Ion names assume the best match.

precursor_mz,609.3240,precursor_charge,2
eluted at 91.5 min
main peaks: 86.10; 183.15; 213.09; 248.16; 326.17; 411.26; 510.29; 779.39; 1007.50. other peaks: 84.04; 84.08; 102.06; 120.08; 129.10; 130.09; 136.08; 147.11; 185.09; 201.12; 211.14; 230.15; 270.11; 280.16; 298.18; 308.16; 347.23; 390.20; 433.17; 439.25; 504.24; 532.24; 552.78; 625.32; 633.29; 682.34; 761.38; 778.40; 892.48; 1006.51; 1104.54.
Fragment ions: {"84.08": "immonium K-17", "86.10": "immonium L/I", "129.10": "y1-18", "130.09": "y1-17", "136.08": "immonium Y", "147.11": "y1", "183.15": "a2", "185.09": "int PD-28", "201.12": "int VT", "211.14": "b2", "213.09": "int PD", "230.15": "y2-18", "248.16": "y2", "270.11": "int PGN(deam)", "298.18": "a3", "308.16": "b3-18", "326.17": "b3", "347.23": "y3", "390.20": "y7^2+", "411.26": "a4", "433.17": "int PGN(deam)Y", "439.25": "b4", "510.29": "y4", "532.24": "int PGN(deam)YV", "552.78": "y10^2+", "625.32": "y5", "633.29": "int PGN(deam)YVT", "682.34": "y6", "761.38": "y7-18", "779.39": "y7", "892.48": "y8", "1007.50": "y9"}
Putative peptide: LPDLPGN(deam)YVTK (confident)
Calculated monoisotopic mass: 1216.6340 Da; Mass error: -0.4 ppm; Bond coverage: 10 of 10; Precursor neutral mass: 1216.633 Da

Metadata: Proteolysis: trypsin. Instrument: Q Exactive Plus.